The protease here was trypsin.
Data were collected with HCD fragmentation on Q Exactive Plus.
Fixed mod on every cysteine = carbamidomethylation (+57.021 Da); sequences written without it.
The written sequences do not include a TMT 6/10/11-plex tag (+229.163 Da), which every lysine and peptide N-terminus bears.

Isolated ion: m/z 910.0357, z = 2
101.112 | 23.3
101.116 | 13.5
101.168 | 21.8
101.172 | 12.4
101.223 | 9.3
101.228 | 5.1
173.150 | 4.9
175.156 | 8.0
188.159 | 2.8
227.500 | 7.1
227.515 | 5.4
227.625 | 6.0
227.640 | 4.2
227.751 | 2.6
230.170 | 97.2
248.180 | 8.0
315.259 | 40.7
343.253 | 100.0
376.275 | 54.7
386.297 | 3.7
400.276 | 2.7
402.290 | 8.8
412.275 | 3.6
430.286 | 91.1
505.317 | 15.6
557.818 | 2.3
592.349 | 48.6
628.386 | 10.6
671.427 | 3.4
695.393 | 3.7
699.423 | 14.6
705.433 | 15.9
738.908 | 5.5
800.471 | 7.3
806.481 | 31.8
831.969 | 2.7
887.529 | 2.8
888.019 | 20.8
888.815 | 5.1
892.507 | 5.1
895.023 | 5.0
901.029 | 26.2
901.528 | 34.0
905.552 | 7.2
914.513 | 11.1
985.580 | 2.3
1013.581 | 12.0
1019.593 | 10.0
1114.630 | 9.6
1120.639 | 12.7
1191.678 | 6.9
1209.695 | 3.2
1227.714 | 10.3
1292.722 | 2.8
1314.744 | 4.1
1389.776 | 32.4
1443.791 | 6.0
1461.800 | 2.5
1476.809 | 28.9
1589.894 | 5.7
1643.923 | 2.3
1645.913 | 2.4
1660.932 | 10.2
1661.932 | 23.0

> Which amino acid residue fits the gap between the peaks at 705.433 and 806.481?
Subtraction gives 101.048, which matches the residue mass of threonine (T) (101.048).

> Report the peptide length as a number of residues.
The peptide has 13 residues.

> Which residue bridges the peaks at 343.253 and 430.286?
The gap amounts to 87.033; the matching residue is serine (S) at residue mass 87.032.

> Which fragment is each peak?
376.275: y1 +K
505.317: y2 +E
592.349: y3 +S
705.433: y4 +I
806.481: y5 +T
905.552: y6 +V
1019.593: y7 +N
1120.639: y8 +T
1191.678: y9 +A
1292.722: y10 +T
1389.776: y11 +P
695.393: y11++
1476.809: y12 +S
738.908: y12++
343.253: b1 +I
430.286: b2 +S
628.386: b4 +PT
699.423: b5 +A
800.471: b6 +T
914.513: b7 +N
1013.581: b8 +V
1114.630: b9 +T
1227.714: b10 +I
1314.744: b11 +S
1443.791: b12 +E
412.275: b2-H2O
1209.695: b10-H2O
315.259: a1
402.290: a2
671.427: a5
985.580: a8
901.029: p-H2O++
230.170: cleaved tag
901.528: p-H2O++ isotope

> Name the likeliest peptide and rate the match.
1. ISPTATNVTISEK - almost certain

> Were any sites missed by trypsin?
None present.

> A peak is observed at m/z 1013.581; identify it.
Assignment for m/z 1013.581: b8, i.e. the first 8 residues (ISPTATNV), charge 1+.